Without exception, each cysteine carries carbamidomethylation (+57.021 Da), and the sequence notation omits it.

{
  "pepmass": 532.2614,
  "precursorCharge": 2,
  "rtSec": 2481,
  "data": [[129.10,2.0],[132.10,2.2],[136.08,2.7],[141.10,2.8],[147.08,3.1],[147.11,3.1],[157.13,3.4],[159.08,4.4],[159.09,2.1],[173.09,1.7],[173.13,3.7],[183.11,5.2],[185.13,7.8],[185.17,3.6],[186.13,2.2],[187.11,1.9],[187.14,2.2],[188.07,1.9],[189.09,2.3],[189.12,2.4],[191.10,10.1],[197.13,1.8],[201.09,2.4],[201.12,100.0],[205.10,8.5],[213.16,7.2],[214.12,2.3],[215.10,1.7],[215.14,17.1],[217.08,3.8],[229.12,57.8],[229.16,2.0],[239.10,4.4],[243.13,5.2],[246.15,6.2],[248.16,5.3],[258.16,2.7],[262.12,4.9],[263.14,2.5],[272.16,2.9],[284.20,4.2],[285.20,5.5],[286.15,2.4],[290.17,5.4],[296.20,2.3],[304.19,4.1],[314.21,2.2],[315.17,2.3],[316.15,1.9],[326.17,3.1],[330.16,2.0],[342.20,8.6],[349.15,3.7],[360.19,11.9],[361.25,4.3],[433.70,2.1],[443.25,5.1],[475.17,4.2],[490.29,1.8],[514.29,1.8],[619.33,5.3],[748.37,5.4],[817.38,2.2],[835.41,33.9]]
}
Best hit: DLSEEELTK (confidence 0.99)
Chemical formula: C44H74N10O20
Mass error: +0.2 ppm
Explained intensity: 59%
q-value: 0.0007
Fragment annotation:
y1-H2O: 129.10
y1: 147.11
internal LT-CO: 187.14
internal SE-CO: 189.09
internal LT-H2O: 197.13
a2: 201.12
internal LT: 215.14
internal SE: 217.08
b2: 229.12
internal EL: 243.13
y2: 248.16
b3: 316.15
y3: 361.25
internal SEEE: 475.17
y4: 490.29
y5: 619.33
y6: 748.37
y7: 835.41

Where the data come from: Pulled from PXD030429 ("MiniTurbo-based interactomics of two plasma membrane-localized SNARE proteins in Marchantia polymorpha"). Sample organism: Marchantia polymorpha. enzyme=trypsin. How were the spectra acquired? On Q Exactive, using HCD.